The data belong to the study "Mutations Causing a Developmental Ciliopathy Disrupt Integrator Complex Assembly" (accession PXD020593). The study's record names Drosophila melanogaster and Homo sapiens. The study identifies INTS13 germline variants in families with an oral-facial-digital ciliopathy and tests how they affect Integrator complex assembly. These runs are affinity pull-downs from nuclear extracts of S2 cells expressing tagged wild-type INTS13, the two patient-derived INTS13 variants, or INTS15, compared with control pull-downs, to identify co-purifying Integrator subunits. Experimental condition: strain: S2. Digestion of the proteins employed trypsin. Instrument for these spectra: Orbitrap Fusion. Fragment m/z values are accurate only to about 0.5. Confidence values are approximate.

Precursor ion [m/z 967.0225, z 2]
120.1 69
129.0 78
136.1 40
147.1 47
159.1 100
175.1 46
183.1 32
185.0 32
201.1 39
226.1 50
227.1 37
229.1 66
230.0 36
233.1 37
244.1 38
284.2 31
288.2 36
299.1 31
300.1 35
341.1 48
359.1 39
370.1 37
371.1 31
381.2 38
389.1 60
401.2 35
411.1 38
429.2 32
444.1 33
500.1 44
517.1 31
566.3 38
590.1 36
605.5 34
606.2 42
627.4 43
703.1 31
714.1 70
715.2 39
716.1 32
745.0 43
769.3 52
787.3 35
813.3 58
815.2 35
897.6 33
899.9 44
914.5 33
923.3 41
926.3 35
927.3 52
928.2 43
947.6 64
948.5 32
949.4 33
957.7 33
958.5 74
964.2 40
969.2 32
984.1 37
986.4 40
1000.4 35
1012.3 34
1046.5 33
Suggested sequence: DLASLYHSVPGVVTLSFK (probable, 90%)
Theoretical neutral mass: 1932.0357 Da; Mass error: -2.7 ppm; Bond coverage: 7 of 17; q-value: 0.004; Organism: Drosophila melanogaster; Measured neutral mass: 1932.030 Da; Residues the ladder does not order: D1-L2, S4-L5, Y6-S8, P10-L15, S16-F17
Marked peaks: y1+ (147.1); y3+ (381.2); y9+ (947.6); y10+ (1046.5); b2+ (229.1); b3+ (300.1); b5+ (500.1); b9+ (986.4); y1-H2O+ (129.0); a2+ (201.1); immonium F (120.1); immonium Y (136.1); y9+ 13C (948.5)